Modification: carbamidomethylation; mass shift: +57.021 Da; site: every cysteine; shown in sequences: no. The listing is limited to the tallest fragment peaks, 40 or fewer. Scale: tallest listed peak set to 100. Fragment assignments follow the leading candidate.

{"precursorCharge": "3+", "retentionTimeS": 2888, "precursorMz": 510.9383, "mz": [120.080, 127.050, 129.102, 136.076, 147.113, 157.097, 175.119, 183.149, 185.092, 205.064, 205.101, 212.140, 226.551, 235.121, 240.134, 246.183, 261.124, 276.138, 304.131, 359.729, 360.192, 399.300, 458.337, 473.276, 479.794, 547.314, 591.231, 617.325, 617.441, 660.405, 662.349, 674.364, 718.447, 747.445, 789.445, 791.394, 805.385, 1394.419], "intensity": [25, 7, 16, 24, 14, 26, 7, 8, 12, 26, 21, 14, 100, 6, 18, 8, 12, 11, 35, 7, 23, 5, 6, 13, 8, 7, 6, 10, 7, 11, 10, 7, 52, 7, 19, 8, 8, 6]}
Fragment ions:
y1 +R 175.119
y5 662.349
y6 +E 791.394
y10^2+ 617.325
b2 +SP 185.092
a2 157.097
Candidate sequences:
* SPILDTLEETKER 65%
* SPLLDTLEETKER 20%
Neutral mass: 1529.793 Da

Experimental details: The biological material was derived from Fomitopsis pinicola. The protease here was trypsin. Source instrument: Orbitrap Exploris 480.